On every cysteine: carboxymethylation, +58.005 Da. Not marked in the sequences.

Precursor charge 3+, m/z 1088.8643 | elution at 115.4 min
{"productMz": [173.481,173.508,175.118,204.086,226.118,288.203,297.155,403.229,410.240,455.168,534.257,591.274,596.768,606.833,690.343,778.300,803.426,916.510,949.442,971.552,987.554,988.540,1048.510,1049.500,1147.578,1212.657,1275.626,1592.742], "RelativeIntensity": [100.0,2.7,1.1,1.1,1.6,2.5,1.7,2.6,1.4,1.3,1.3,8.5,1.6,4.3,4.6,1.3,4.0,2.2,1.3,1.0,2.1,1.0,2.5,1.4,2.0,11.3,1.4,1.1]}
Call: VAQGPFDSFVVQYQDADGQPQALLVGGDQSK (confidence 0.90)
Elemental formula: C144H218N38O49
Error: -0.7 ppm
Backbone bonds with an ion: 11 of 30
Order not fixed by the main ion series: V1-F9, Y13-Q19, P20-Q21, G27-K31
Peak assignments:
534.257 y5
591.274 y6
690.343 y7
803.426 y8
916.510 y9
987.554 y10
1212.657 y12
606.833 y12++
949.442 b9
1048.510 b10
1147.578 b11
1275.626 b12
297.155 int(PQA)
410.240 int(PQAL)

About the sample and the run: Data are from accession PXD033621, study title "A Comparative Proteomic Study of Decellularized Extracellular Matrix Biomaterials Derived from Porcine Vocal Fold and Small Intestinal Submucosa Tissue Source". Sampled organism(s): Sus scrofa. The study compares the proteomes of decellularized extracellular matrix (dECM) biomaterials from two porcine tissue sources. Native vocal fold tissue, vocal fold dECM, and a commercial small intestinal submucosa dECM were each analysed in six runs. Conditions of this sample: material: small intestinal submucosa; treatment: decellularized (commercial). Protein cleavage by trypsin. Measurements were performed with Orbitrap Fusion as the instrument.